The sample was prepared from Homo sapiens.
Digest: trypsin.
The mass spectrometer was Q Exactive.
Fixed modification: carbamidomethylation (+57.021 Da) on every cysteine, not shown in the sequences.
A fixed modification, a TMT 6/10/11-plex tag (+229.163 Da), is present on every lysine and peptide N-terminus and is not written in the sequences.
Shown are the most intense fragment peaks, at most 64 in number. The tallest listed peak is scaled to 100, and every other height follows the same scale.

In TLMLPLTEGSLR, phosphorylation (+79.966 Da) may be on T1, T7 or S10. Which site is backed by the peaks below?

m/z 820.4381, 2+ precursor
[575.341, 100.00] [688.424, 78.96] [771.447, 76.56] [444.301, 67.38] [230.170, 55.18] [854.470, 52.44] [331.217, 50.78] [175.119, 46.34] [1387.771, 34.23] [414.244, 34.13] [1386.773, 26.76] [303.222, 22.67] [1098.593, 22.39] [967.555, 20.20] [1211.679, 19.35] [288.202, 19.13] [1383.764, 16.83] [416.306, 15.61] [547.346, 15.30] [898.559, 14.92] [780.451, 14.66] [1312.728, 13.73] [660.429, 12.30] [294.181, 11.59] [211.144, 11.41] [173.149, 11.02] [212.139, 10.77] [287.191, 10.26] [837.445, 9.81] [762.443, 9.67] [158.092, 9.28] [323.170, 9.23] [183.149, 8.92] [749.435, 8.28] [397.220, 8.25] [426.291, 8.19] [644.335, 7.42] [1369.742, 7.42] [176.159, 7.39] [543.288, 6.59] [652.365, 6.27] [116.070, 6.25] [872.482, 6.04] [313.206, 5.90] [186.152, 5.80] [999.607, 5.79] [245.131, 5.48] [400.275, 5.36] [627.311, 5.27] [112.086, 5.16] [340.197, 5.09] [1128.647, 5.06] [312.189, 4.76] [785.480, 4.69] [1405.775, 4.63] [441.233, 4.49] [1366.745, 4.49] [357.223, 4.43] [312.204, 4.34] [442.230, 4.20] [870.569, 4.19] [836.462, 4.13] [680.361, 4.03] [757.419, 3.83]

It is S10, and not T7, that fits b7 at 999.607 and b8 at 1128.647. Fits S10, not T1: b2 at 444.301, b3 at 575.341 and b4 at 688.424. The position is S10, as in TLMLPLTEGS(ph)LR.

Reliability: 0.99
Peak annotations:
- y1 +R, 175.119
- y2 +L, 288.202
- b1 +T, 331.217
- b2 +L, 444.301
- b3 +M, 575.341
- b4 +L, 688.424
- b5 +P, 785.480
- b6 +L, 898.559
- b7 +T, 999.607
- b8 +E, 1128.647
- y1-17, 158.092
- y3-98, 357.223
- y4-98, 414.244
- y5-98, 543.288
- y6-98, 644.335
- y7-98, 757.419
- y8-98, 854.470
- y9-98, 967.555
- y10-98, 1098.593
- y11-98, 1211.679
- b2-18, 426.291
- a1, 303.222
- a2, 416.306
- a3, 547.346
- a4, 660.429
- a6, 870.569
- parent-98^2+, 771.447
- int(LP-28), 183.149
- int(LP), 211.144
- int(LM), 245.131
- int(PLT-18), 294.181
- int(PLT), 312.189
- int(PLTE), 441.233
- imm(R-17), 112.086
- whole tag, 230.170